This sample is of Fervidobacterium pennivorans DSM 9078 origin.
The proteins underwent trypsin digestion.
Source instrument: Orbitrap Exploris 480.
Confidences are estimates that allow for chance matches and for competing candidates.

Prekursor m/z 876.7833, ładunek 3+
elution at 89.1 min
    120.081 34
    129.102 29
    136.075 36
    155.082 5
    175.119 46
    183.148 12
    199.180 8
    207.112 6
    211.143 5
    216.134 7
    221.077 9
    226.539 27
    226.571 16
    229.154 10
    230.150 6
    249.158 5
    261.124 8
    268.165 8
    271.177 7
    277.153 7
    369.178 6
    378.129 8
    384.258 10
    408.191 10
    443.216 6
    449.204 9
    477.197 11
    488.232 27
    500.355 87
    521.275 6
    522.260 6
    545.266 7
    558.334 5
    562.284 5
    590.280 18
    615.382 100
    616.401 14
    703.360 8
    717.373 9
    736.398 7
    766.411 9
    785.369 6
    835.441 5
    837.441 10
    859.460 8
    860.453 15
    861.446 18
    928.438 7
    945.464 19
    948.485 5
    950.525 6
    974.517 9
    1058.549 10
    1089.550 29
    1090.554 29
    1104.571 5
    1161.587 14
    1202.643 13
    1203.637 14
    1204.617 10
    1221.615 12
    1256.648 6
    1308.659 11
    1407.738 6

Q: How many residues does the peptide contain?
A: 24 residues.

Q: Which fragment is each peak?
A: y2 +SD = 221.077, y5 +PGL = 488.232, y7 +TK = 717.373, y9 +NN = 945.464, y10 +L = 1058.549, y11 +Y = 1221.615, b2 +SK = 216.134, b6 = 736.398, b8 +PD = 948.485, b10 +GV = 1104.571, b11 +G = 1161.587, b12 +F = 1308.659, b13 +V = 1407.738, b22^2+ = 1204.617, y9-NH3 = 928.438, int. PGL = 268.165, int. PDGV = 369.178, int. PYF = 408.191, int. PYFL = 521.275, imm. F = 120.081, imm. Y = 136.075

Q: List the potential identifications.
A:
1. SKPYFLPDGVGFVYLNNTKPGLSD (prob. 99%)

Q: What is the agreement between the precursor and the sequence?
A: Theoretical m/z 876.7830; mass error +0.3 ppm.